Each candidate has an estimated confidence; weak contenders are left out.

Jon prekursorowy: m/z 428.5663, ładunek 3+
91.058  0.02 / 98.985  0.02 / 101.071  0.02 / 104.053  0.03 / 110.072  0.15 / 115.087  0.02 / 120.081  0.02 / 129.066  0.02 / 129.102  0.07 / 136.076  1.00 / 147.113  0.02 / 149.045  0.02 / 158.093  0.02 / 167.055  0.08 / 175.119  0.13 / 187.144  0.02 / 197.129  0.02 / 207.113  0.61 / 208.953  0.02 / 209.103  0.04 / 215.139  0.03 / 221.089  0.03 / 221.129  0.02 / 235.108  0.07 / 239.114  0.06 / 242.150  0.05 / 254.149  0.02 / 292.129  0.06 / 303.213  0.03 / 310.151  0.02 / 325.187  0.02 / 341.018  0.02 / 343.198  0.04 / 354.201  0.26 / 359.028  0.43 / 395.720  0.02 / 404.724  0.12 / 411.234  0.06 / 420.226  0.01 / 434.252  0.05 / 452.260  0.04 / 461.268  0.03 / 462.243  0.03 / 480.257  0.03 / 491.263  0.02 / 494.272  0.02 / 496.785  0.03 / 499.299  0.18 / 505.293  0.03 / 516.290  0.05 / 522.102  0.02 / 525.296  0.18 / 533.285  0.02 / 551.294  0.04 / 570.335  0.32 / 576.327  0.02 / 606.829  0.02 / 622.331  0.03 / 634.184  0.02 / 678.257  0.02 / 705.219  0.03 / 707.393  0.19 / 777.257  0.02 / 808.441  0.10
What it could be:
* AYGALTHAAPGVR - 99%
Calculated monoisotopic mass: 1282.6782 Da
Share of listed intensity explained: 76%
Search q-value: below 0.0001
Protein match: 5-methyltetrahydropteroyltriglutamate--homocysteine methyltransferase (metE, Q9AAW1)
Organism: Caulobacter vibrioides
Measured neutral mass: 1282.677 Da
Residues the ladder does not order: A9-V12
Fragment annotation: Y immonium at 136.076; a2+ at 207.113; y6+ at 570.335; y7++ at 354.201; y7+ at 707.393; y5+ at 499.299; y11++ at 525.296; H immonium at 110.072; y1+ at 175.119; y8++ at 404.724; y8+ at 808.441; b2+ at 235.108; int TH at 239.114; b3+ at 292.129; y4-NH3+ at 411.234; int GAL at 242.150; y11-H2O++ at 516.290; y9-H2O++ at 452.260; int HA at 209.103; int GALT at 343.198; int LT at 215.139; y9++ at 461.268; y10++ at 496.785; int GA-CO at 101.071; int THA at 310.151; int LT-H2O at 197.129; y1-NH3+ at 158.093; y12++ at 606.829; int LT-CO at 187.144; int PGV at 254.149; int APGV at 325.187; y8-H2O++ at 395.720; int GA at 129.066

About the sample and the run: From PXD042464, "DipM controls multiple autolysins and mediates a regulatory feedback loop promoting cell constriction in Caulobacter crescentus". Sample origin: Caulobacter vibrioides. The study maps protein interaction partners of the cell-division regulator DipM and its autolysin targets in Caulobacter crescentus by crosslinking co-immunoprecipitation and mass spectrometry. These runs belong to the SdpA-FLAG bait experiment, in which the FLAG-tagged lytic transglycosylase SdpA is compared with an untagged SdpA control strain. Conditions of this sample: strain: NA1000 derivative; material: cells; extract: anti-FLAG co-immunoprecipitation after formaldehyde crosslinking. The enzyme used for digestion was trypsin. Data were collected with HCD fragmentation on Q Exactive Plus.